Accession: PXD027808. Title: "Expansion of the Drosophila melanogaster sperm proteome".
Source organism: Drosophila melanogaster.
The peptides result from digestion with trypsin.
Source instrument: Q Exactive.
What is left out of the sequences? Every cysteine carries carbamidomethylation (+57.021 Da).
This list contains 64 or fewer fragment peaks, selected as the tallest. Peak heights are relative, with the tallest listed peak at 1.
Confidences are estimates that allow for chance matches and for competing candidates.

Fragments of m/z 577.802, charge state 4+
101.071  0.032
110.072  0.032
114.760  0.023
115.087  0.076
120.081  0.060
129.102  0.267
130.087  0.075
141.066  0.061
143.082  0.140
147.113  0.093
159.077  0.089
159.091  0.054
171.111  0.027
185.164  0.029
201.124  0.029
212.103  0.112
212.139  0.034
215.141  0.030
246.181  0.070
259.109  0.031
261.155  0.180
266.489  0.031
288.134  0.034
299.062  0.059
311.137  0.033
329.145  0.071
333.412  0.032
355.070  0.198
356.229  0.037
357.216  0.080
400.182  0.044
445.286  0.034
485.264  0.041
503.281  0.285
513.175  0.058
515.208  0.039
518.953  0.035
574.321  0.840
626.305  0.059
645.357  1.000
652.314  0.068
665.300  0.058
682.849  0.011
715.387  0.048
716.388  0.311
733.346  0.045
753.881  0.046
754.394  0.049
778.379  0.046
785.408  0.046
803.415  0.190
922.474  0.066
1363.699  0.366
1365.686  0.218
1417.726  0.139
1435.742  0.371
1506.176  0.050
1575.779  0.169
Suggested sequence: KM(ox)M(ox)LEINKETLAASAAAEQVK
Match confidence: 99%
Mods: oxidation on M2 and oxidation on M3
Elemental formula: C97H170N26O34S2
Backbone bonds with an ion: 10 of 20
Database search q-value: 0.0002
From protein: Dynein heavy chain at 62B (Dhc62B, Q7KVA7)
Organism: Drosophila melanogaster
Measured neutral mass: 2307.179 Da
Peak labels: 147.113: y_1, 246.181: y_2, 503.281: y_4, 574.321: y_5, 645.357: y_6, 716.388: y_7, 803.415: y_8, 665.300: b_5, 778.379: b_6, 1363.699: b_11, 129.102: y_1-H2O, 130.087: y_1-NH3, 356.229: y_3-H2O, 357.216: y_3-NH3, 485.264: y_4-H2O, 785.408: y_8-H2O, 212.139: b_2-CH4SO, 259.109: b_2-NH3, 1417.726: b_12-NH3, 1575.779: b_14-NH3, 115.087: int(AA-CO), 141.066: int(AS-H2O), 143.082: int(AA), 159.077: int(AS), 215.141: int(TL), 311.137: int(AEQ-H2O), 329.145: int(AEQ), 400.182: int(AAEQ), 101.071: immonium Q